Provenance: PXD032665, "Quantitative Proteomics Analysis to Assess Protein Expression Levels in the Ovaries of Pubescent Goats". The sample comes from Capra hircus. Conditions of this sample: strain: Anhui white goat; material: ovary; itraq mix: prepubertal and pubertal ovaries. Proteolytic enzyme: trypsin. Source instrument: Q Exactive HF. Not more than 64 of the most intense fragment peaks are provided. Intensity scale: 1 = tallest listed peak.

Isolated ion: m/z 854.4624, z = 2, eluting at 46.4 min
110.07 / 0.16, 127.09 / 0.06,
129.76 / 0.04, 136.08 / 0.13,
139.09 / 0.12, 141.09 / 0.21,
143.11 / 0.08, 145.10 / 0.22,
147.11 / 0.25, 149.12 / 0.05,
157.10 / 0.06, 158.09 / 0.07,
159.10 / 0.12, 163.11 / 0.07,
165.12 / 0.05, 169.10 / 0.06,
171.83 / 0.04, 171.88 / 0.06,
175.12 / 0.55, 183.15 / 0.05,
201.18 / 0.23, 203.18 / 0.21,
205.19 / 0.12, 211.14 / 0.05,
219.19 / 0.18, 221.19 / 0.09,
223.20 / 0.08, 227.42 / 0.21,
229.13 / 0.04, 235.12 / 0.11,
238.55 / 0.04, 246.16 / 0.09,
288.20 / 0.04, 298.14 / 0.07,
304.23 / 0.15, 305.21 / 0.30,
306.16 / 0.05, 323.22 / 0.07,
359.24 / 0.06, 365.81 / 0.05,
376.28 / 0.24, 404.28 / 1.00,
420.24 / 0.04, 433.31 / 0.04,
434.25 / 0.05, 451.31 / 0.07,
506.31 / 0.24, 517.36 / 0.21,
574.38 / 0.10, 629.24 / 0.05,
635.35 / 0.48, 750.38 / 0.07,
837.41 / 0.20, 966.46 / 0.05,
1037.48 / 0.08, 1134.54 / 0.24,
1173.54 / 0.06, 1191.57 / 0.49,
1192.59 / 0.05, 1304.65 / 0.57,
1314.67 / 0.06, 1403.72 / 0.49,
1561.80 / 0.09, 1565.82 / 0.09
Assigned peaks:
175.12  y1 +R
246.16  y2 +A
359.24  y3 +L
506.31  y4 +F
635.35  y5 +E
750.38  y6 +D
837.41  y7 +S
966.46  y8 +E
1037.48  y9 +A
1134.54  y10 +P
1191.57  y11 +G
1304.65  y12 +L
404.28  b1 +[+304.2054]-V
517.36  b2 +L
574.38  b3 +G
158.09  y1-NH3
229.13  y2-NH3
1173.54  y11-H2O
376.28  a1
169.10  int. PA
298.14  int. PAE
629.24  int. PAESDE
Rank 1: [+304.2054]-VLGPAESDEFLAR [0.99]
Elemental formula: C69[13C]7H122N19[15N]O24
Calculated mass: 1706.9146 Da
Matched intensity: 52%
Protein: Ubiquitin protein ligase E3 component n-recognin 4 (UBR4, A0A452FNZ8)
Protein's organism: Capra hircus